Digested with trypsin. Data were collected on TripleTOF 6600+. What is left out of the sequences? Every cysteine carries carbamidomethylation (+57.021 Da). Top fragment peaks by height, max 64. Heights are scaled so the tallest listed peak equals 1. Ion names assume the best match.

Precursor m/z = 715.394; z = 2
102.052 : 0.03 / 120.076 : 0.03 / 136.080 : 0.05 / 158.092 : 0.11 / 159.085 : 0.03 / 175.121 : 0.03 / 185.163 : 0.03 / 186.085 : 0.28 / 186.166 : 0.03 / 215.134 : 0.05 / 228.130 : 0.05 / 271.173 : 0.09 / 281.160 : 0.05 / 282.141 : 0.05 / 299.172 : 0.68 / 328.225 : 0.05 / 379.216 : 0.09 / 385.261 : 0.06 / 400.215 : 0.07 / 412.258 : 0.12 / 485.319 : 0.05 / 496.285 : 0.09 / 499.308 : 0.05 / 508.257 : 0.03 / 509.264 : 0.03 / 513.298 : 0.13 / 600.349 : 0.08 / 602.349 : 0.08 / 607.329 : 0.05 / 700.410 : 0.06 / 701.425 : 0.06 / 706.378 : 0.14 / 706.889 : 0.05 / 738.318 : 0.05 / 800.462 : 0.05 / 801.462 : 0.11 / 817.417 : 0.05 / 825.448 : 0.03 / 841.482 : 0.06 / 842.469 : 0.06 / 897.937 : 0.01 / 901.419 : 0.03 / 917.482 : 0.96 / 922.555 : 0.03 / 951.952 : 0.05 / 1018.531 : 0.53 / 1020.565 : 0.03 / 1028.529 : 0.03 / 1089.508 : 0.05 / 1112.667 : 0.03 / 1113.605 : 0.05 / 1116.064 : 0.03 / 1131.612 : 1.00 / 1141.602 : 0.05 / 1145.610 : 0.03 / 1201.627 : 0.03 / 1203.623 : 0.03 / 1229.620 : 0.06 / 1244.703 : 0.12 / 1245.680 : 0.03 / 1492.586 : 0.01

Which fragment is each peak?
  175.121 y1+ +R
  379.216 y3+ +FG
  508.257 y4+ +E
  607.329 y5+ +V
  706.378 y6+ +V
  917.482 y8+ +PN
  1018.531 y9+ +T
  1131.612 y10+ +L
  1244.703 y11+ +I
  186.085 b2+ +NA
  299.172 b3+ +I
  412.258 b4+ +L
  513.298 b5+ +T
  1113.605 y10-H2O+
  281.160 b3-H2O+
  282.141 b3-NH3+
  496.285 b5-NH3+
  158.092 a2+
  271.173 a3+
  706.889 precursor-NH3++
  328.225 int(ILT)

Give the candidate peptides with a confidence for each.
NAILTPNVVEFGR (0.99)